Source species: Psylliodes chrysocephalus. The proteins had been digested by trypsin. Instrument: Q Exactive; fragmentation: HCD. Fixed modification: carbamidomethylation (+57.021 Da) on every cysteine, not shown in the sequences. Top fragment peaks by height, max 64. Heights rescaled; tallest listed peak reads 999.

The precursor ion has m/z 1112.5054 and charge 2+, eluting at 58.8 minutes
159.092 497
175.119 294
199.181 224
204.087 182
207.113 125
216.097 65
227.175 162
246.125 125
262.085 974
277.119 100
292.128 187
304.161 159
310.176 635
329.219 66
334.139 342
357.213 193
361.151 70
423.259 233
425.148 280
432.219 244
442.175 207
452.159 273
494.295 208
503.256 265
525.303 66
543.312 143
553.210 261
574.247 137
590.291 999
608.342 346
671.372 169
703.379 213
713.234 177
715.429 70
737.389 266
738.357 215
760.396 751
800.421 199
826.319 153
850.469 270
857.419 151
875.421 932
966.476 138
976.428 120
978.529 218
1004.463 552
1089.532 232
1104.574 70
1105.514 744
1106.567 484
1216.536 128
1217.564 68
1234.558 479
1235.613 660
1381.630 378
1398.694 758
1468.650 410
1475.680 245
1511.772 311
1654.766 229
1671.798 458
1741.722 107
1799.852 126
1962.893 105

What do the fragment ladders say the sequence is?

Precursor m/z 1112.5054, charge 2+, neutral mass 2222.996 Da.

The y ions, taken from the C-terminus, build up from water plus a proton (19.018):
y2 310.176: +291.158 = a mass that would fit K + Y
y3 423.259: +113.083 = L/I
y4 494.295: +71.036 = A
y5 608.342: +114.047 = N
y6 737.389: +129.047 = E
y7 850.469: +113.080 = L/I
y8 978.529: +128.060 = Q
y10 1235.613: +257.084 = a mass that would fit C(+57.02) + P, or E + Q
y11 1398.694: +163.081 = Y
y12 1511.772: +113.078 = L/I
y13 1671.798: +160.026 = C(+57.02)
y14 1799.852: +128.054 = Q
Gap from the last y ion to MH+: 424.15 = unidentified residues

b series from the N-terminal end, starting value H+ (1.007):
b2 262.085: +261.078 = a mass that would fit C(+57.02) + T, or M(+15.99) + N
b3 425.148: +163.063 = Y
b4 553.210: +128.062 = Q
b5 713.234: +160.024 = C(+57.02)
b6 826.319: +113.085 = L/I

These steps get as far as (261.078 Da)YQCLY(257.084 Da)QLENAL(291.158 Da), leaving the gaps open. Leu and Ile weigh the same, so both are written L.

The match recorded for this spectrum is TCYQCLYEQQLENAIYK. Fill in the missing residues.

The gap of 261.078 is TC(cam), calculated 261.078.
The gap of 257.084 is EQ, calculated 257.101.
The gap of 291.158 is YK, calculated 291.158.
Total: 2222.998 Da calculated, 2222.996 Da from the precursor.

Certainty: 99%
Identified fragments: 262.09 (b2) | 310.18 (y2) | 423.26 (y3) | 425.15 (b3) | 452.16 (internal CYQ) | 494.30 (y4) | 553.21 (b4) | 608.34 (y5) | 713.23 (b5) | 737.39 (y6) | 826.32 (b6) | 850.47 (y7) | 978.53 (y8) | 1106.57 (y9) | 1235.61 (y10) | 1398.69 (y11) | 1511.77 (y12) | 1654.77 (y13-NH3) | 1671.80 (y13) | 1799.85 (y14) | 1962.89 (y15)